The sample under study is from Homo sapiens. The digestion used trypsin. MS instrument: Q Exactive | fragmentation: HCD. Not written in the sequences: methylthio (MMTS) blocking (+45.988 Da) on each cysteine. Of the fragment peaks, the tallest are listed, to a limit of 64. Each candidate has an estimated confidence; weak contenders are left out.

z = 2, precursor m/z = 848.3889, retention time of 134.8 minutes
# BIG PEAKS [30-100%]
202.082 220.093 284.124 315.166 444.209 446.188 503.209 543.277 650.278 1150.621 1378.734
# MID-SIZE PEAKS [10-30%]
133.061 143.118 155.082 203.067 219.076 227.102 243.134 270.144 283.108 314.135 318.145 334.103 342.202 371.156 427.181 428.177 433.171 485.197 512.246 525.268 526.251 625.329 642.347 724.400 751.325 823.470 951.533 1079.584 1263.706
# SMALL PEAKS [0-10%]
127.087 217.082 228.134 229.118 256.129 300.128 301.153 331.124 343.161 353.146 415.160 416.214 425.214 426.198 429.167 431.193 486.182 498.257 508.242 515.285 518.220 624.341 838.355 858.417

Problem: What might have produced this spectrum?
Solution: SNLEVVDTSTFGPESN (very strong, 99%)

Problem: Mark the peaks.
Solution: 127.09 internal GP-28, 133.06 y_1, 155.08 internal GP, 202.08 b_2, 203.07 y_2-17, 217.08 internal DT, 220.09 y_2, 227.10 internal PE, 228.13 internal NL, 229.12 internal EV, 243.13 internal LE, 284.12 internal GPE, 314.14 internal PES, 315.17 b_3, 331.12 y_3-18, 342.20 internal LEV, 371.16 internal GPES, 416.21 a_4, 426.20 b_4-18, 427.18 b_4-17, 428.18 y_4-18, 431.19 internal FGPE, 444.21 b_4, 446.19 y_4, 485.20 y_5-18, 486.18 y_5-17, 503.21 y_5, 515.29 a_5, 525.27 b_5-18, 526.25 b_5-17, 543.28 b_5, 624.34 b_6-18, 642.35 b_6, 650.28 y_6, 751.33 y_7, 838.36 y_8, 858.42 b_8

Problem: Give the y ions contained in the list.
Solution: y1, y2, y4, y5, y6, y7 and y8.